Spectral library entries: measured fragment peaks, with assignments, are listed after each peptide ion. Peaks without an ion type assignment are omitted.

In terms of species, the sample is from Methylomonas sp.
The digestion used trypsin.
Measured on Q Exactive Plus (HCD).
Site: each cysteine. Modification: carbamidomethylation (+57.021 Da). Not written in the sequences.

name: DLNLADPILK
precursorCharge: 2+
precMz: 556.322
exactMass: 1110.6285
mz_array: [201.123, 470.334, 260.197, 229.118, 656.397, 200.139, 343.161, 211.144, 183.149, 147.113, 228.134, 129.102, 883.525, 324.227, 585.361, 284.124, 130.087, 769.480, 397.210, 326.172, 866.499]
intensity_array: [100, 54, 23, 20, 16, 16, 14, 14, 12, 12, 10, 10, 9, 8, 8, 8, 8, 7, 7, 6, 5]
label: ["a2", "y4", "y2", "b2", "y6", "internal LN-CO", "b3", "internal PI", "internal PI-CO", "y1", "internal LN", "y1-H2O", "y8", "internal PIL", "y5", "internal ADP", "y1-NH3", "y7", "internal LADP", "internal DPI", "y8-NH3"]
ID confidence: 99%

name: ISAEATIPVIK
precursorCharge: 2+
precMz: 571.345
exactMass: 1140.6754
mz_array: [456.318, 183.113, 260.197, 197.129, 173.129, 741.488, 169.134, 201.123, 129.103, 201.087, 310.212, 254.150, 147.113, 173.092, 159.077, 131.082, 1028.602, 670.448, 870.531, 569.401, 288.118, 102.055, 941.562]
intensity_array: [100, 31, 30, 28, 27, 24, 20, 20, 19, 19, 18, 16, 14, 14, 13, 13, 10, 10, 10, 9, 9, 8, 7]
label: ["y4", "b2-H2O", "y2", "internal PV", "a2", "y7", "internal PV-CO", "b2", "y1-H2O", "internal AE", "internal IPV", "b3-H2O", "y1", "internal AT", "internal SA", "internal SA-CO", "y10", "y6", "y8", "y5", "internal SAE", "E immonium", "y9"]
ID confidence: 99%

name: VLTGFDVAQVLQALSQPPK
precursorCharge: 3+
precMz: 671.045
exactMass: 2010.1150
mz_array: [341.218, 185.165, 740.431, 120.081, 244.166, 213.160, 868.488, 101.072, 669.391, 556.308, 931.497, 981.570, 732.394, 242.149, 200.103, 129.103, 147.113, 913.474, 452.253, 421.172, 412.256, 157.134, 313.187, 185.130]
intensity_array: [100, 30, 25, 24, 23, 18, 14, 13, 12, 12, 11, 11, 10, 10, 9, 9, 9, 7, 7, 7, 6, 5, 5, 5]
label: ["y3", "a2", "y7", "F immonium", "y2", "b2", "y8", "Q immonium", "y6", "y5", "b9", "y9", "b7", "internal LQ", "internal AQ", "y1-H2O", "y1", "b9-H2O", "y4-NH3", "internal TGFD", "internal AQVL", "internal AL-CO", "internal LQA", "internal AL"]
ID confidence: 99%

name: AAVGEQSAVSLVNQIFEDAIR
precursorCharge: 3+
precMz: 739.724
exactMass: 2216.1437
mz_array: [750.378, 863.462, 359.241, 1105.567, 175.119, 120.081, 603.311, 474.269, 243.109, 991.520, 882.430, 714.343, 101.071, 201.123, 143.082, 115.087, 315.130, 242.150, 813.406, 900.437, 187.071, 214.119, 974.490]
intensity_array: [100, 39, 33, 31, 30, 25, 22, 18, 16, 14, 14, 13, 11, 9, 9, 9, 8, 8, 7, 7, 7, 7, 6]
label: ["y6", "y7", "y3", "y9", "y1", "F immonium", "y5", "y4", "internal NQ", "y8", "b10-H2O", "b8", "Q immonium", "internal SL", "b2", "a2", "internal GEQ", "b3", "b9", "b10", "internal GE", "internal VN", "y8-NH3"]
ID confidence: 99%

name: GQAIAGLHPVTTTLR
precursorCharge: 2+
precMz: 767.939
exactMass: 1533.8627
mz_array: [787.468, 257.125, 1165.670, 924.527, 186.088, 1094.634, 110.072, 175.119, 748.410, 583.343, 462.767, 169.061, 1278.759, 591.348, 720.419, 675.400, 251.151, 1349.787, 1037.619, 498.270, 453.761, 370.209, 101.071, 639.881, 308.172, 342.214, 185.129, 770.446]
intensity_array: [100, 65, 46, 40, 39, 34, 23, 14, 11, 10, 10, 8, 8, 7, 7, 7, 7, 7, 7, 6, 6, 5, 5, 5, 5, 5, 4, 4]
label: ["y7", "b3", "y11", "y8", "b2", "y10", "H immonium", "y1", "b8", "y11(2+)", "y8(2+)", "b2-NH3", "y12", "y5", "a8", "y13(2+)", "internal LH", "y13", "y9", "b6", "y8-H2O(2+)", "b4", "Q immonium", "y12(2+)", "internal GLH", "a4", "internal AI", "y7-NH3"]
ID confidence: 99%

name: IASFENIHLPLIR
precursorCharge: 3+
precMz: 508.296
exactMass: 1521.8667
mz_array: [748.483, 498.340, 120.081, 157.134, 175.119, 611.424, 207.113, 110.072, 185.129, 235.108, 861.568, 975.612, 251.150, 244.093, 158.092, 481.313, 374.745, 288.202, 401.286]
intensity_array: [100, 95, 88, 67, 66, 56, 49, 47, 36, 21, 17, 17, 16, 15, 14, 13, 13, 12, 11]
label: ["y6", "y4", "F immonium", "a2", "y1", "y5", "internal SF-CO", "H immonium", "b2", "internal SF", "y7", "y8", "internal IH", "internal EN", "y1-NH3", "y4-NH3", "y6(2+)", "y2", "y3"]
ID confidence: 99%